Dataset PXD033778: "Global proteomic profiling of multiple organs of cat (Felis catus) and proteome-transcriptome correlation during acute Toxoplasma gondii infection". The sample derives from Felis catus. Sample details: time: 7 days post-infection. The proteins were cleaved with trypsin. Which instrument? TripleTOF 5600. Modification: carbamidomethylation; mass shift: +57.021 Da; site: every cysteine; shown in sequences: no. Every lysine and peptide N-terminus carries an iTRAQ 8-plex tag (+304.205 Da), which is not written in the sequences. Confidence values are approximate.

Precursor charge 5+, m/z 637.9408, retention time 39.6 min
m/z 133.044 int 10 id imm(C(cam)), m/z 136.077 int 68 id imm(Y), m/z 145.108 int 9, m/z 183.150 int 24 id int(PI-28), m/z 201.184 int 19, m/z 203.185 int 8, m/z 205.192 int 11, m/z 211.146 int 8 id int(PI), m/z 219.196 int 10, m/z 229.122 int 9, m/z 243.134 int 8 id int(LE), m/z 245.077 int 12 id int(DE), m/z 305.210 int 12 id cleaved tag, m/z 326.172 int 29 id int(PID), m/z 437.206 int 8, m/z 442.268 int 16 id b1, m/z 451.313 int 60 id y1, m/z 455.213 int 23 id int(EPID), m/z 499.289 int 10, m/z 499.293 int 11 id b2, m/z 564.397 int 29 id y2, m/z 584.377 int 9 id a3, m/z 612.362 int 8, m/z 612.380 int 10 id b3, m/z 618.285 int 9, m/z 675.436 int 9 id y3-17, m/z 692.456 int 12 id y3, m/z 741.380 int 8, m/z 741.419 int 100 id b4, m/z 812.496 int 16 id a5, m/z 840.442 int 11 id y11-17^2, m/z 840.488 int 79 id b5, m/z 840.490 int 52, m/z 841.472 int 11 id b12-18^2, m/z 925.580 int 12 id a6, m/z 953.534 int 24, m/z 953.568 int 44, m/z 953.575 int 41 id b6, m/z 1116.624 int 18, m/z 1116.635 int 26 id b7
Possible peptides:
1. HGLEVIYMIEPIDEYCVQQLK, probability 99%
Modified residues: only the fixed ones
Chemical formula: C130[13C]14H229N33[15N]2O41S2
Calculated mass: 3184.6762 Da
Error: -2.7 ppm
Intensity explained: 72%
Protein: Heat shock protein 90 alpha family class A member 1 (HSP90AA1, A0ABI7XXT9)
Protein positions: 570-590
Order taken from the database: M8-Q18